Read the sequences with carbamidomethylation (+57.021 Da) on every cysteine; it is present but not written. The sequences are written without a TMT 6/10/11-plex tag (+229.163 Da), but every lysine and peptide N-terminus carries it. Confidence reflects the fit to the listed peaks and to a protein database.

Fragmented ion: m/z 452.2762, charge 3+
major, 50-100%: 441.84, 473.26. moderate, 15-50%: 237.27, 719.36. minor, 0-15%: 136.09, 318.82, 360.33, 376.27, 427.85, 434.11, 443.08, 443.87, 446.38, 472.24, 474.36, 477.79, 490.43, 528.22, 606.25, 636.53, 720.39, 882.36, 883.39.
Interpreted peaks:
  376.27 y1 +K
  473.26 y2 +P
  237.27 y2++
  318.82 y3++ +Y
  606.25 b4
  719.36 b5 +L
  360.33 b5++
  882.36 b6 +Y
  441.84 b6++
  446.38 parent-H2O+++
  136.09 imm(Y)
  474.36 y2 isotope
  720.39 b5 isotope
  883.39 b6 isotope
Possible peptides:
- FTGALYPK	0.99
Mods: only the fixed ones
Calculated mass: 1353.8062 Da
Mass error: +0.4 ppm
Matched intensity: 93%
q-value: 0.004
Observed mass: 1353.807 Da
Order taken from the database: F1-A4

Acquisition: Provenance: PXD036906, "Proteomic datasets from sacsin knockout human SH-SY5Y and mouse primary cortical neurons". Species sampled: Mus musculus. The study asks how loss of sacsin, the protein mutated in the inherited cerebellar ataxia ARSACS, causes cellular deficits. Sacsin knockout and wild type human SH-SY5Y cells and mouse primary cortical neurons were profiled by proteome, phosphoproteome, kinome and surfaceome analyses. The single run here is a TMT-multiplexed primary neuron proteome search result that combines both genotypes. The digest was prepared with trypsin. Method used for fragmentation: CID. Fragments were measured at unit resolution, so match them within 0.5 m/z.